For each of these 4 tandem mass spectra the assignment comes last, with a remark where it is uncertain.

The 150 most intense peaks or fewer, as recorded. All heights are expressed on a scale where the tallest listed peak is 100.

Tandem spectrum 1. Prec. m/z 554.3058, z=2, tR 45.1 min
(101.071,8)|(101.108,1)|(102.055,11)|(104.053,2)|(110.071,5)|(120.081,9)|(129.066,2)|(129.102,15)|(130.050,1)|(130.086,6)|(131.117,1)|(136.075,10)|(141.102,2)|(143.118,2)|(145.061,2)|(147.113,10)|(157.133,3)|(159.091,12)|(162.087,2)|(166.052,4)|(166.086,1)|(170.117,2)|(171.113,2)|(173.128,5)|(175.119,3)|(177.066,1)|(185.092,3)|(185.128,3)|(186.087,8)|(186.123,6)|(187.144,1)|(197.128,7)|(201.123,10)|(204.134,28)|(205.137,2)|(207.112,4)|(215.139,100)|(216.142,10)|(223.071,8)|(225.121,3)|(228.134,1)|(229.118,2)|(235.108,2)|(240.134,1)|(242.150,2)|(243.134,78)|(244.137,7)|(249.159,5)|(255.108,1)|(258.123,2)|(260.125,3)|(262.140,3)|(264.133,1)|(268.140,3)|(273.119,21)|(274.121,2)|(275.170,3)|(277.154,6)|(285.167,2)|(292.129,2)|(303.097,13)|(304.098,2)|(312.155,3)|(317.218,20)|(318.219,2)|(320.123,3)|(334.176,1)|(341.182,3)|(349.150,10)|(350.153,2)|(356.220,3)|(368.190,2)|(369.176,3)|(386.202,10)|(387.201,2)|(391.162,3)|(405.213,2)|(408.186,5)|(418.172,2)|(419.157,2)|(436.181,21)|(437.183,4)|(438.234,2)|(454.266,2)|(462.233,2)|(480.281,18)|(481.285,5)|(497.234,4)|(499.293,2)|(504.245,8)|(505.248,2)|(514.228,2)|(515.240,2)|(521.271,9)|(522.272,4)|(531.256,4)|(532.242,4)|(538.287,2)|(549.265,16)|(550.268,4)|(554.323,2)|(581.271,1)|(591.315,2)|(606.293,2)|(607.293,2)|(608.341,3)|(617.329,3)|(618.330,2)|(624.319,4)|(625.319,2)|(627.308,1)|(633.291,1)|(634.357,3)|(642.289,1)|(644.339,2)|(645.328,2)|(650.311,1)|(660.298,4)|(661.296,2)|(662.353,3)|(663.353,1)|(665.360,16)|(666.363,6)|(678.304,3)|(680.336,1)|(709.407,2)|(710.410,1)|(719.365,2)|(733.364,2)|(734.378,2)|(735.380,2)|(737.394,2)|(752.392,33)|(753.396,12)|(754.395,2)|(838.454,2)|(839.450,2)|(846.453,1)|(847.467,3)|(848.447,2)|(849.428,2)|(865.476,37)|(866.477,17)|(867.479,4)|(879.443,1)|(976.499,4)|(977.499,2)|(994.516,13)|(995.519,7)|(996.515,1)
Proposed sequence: IELSGQYIGK
Match confidence: very strong
Close rivals: none in contention
Calculated monoisotopic mass: 1106.5972 Da
Order taken from the database: none
Marked peaks: 215.139: a_2; 243.134: b_2; 865.476: y_8; 752.392: y_7; 204.134: y_2; 273.119: internal SGQ; 436.181: internal SGQY; 317.218: y_3; 480.281: y_4; 866.477: y_8+i; 665.360: y_6; 129.102: y_1-18; 994.516: y_9; 753.396: y_7+i; 102.055: Imm-E; 386.202: internal LSGQ; 349.150: internal GQY; 201.123: internal LS; 147.113: y_1; 136.075: Imm-Y; 216.142: a_2+i; 101.071: Imm-Q; 186.087: internal GQ; 244.137: b_2+i; 995.519: y_9+i; 186.123: y_2-18; 130.086: y_1-17; 666.363: y_6+i; 277.154: internal YI; 249.159: internal YI-28; 481.285: y_4+i; 173.128: internal LS-28; 437.183: internal SGQY+i; 867.479: y_8+2i; 847.467: y_8-18; 225.121: b_2-18; 356.220: b_3; 608.341: y_5; 318.219: y_3+i; 292.129: internal QY; 143.118: internal IG-28; 145.061: internal SG; 591.315: y_5-17; 462.233: internal GQYI; 754.395: y_7+2i; 274.121: internal SGQ+i; 734.378: y_7-18; 171.113: internal IG; 848.447: y_8-17; 405.213: internal QYI; 205.137: y_2+i; 368.190: y_7-17^2; 350.153: internal GQY+i; 101.108: Imm-K; 996.515: y_9+2i; 255.108: internal SGQ-18; 334.176: internal YIG; 264.133: internal QY-28

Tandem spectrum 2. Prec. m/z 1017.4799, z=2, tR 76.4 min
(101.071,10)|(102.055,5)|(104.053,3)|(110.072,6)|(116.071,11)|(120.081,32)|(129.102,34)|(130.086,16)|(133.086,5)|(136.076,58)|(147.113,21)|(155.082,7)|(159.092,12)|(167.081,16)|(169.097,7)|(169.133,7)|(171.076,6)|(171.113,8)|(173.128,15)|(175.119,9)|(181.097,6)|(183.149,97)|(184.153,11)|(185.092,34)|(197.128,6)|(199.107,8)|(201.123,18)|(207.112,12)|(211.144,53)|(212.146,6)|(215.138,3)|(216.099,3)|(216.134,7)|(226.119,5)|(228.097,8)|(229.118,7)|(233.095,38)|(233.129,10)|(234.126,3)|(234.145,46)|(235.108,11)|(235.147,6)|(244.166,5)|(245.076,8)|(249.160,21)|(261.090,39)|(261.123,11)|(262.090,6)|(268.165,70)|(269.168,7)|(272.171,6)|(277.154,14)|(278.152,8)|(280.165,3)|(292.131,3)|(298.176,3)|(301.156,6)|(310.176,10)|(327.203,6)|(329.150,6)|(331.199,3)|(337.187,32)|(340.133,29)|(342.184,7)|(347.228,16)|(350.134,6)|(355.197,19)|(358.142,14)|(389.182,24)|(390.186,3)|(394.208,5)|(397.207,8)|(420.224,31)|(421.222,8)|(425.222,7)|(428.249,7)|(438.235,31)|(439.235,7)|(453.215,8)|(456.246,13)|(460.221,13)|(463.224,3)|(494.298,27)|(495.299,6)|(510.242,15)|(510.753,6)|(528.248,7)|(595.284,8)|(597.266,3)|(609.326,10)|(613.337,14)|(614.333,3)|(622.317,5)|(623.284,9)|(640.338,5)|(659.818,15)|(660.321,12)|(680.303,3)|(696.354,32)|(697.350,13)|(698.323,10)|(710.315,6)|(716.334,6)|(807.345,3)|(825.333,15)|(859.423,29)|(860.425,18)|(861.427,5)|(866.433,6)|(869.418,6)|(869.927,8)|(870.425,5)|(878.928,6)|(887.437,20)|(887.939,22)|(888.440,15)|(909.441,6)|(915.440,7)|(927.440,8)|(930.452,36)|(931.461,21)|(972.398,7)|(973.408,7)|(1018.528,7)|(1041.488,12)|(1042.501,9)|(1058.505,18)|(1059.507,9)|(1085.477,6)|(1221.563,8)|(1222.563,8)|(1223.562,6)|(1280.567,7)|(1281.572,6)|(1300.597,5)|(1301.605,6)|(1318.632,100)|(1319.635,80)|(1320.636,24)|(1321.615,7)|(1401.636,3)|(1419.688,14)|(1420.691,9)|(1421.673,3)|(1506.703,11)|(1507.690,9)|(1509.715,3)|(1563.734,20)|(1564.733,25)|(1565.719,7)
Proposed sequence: no confident match

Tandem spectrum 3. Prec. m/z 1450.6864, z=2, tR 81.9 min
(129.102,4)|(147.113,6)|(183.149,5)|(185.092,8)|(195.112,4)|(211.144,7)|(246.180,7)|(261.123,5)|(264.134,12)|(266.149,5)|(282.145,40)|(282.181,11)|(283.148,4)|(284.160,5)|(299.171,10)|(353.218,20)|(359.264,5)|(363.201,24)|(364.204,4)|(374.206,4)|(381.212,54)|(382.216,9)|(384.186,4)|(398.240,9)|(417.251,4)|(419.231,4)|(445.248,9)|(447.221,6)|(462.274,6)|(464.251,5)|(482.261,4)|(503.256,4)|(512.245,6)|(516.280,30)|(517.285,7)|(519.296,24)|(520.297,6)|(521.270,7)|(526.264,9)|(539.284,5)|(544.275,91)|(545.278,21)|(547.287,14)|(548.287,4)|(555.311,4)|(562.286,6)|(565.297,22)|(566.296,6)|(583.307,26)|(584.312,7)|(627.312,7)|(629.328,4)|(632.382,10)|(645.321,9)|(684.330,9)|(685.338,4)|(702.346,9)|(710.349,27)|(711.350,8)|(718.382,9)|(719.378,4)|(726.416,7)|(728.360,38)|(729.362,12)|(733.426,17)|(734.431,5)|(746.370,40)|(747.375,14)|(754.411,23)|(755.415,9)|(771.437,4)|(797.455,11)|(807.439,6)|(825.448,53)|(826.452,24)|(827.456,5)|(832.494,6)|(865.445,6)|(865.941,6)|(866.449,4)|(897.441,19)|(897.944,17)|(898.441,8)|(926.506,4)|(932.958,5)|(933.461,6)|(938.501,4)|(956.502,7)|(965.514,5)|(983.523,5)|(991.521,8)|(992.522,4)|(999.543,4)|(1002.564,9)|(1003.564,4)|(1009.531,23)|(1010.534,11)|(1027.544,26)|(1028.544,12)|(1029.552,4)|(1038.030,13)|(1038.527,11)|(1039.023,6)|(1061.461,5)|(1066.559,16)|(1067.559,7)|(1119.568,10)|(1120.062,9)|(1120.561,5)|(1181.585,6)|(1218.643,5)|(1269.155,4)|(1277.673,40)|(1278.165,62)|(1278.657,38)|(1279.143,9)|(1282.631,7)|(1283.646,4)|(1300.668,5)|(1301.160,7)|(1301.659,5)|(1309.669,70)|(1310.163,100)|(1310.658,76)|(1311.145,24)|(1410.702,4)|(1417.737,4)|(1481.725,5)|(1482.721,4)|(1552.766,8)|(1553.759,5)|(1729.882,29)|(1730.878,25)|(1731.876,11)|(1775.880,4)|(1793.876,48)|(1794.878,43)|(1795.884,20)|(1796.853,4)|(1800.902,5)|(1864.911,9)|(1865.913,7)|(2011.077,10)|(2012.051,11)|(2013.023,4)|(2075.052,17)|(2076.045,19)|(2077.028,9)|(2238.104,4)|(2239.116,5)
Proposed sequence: unidentified

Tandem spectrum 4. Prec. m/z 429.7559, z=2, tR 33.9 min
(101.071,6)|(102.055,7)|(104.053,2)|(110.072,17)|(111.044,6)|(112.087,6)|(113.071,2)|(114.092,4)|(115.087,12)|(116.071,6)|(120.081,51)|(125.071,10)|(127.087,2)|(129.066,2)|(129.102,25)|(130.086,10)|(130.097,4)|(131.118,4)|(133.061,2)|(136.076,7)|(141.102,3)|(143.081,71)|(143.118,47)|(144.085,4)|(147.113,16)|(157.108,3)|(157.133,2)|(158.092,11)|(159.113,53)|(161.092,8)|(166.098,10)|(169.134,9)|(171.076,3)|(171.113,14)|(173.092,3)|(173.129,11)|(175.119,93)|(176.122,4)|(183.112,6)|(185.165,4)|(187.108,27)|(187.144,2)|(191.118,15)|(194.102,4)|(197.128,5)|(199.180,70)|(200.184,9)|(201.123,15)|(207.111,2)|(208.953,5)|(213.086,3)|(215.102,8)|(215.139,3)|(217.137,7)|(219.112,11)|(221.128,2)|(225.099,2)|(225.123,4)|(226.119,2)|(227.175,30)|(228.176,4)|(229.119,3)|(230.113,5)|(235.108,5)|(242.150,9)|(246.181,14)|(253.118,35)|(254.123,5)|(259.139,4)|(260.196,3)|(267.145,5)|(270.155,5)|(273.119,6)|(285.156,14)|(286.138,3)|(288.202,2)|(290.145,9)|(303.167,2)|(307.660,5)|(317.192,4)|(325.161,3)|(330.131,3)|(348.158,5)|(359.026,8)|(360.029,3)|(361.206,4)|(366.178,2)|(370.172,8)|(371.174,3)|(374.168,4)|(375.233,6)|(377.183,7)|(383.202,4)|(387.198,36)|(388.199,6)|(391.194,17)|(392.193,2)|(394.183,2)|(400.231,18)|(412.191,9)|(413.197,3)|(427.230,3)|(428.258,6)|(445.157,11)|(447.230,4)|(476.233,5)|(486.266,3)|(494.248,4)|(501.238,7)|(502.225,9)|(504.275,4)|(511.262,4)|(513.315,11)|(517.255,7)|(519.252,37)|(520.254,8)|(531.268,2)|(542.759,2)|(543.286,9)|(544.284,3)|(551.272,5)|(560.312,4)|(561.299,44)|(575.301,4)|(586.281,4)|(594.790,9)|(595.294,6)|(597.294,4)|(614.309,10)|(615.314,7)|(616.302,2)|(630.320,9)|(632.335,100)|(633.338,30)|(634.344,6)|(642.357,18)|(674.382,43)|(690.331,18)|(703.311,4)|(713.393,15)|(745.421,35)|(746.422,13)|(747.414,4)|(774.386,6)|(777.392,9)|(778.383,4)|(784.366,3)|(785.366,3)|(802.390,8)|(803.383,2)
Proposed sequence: ILLQTDR
Match confidence: strong
Close rivals: none in contention
Calculated monoisotopic mass: 857.4971 Da
Order taken from the database: none
Marked peaks: 632.335: y_5; 175.119: y_1; 199.180: a_2; 519.252: y_4; 745.421: y_6; 227.175: b_2; 633.338: y_5+i; 391.194: y_3; 746.422: y_6+i; 158.092: y_1-17; 290.145: y_2; 502.225: y_4-17; 200.184: a_2+i; 520.254: y_4+i; 501.238: y_4-18; 112.087: Imm-R-17; 634.344: y_5+2i; 101.071: Imm-Q; 273.119: y_2-17; 228.176: b_2+i; 374.168: y_3-17; 176.122: y_1+i; 157.108: y_1-18

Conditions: The sample analysed here came from Drosophila melanogaster. Digestion of the proteins employed trypsin. Run on Q Exactive, fragmented with HCD.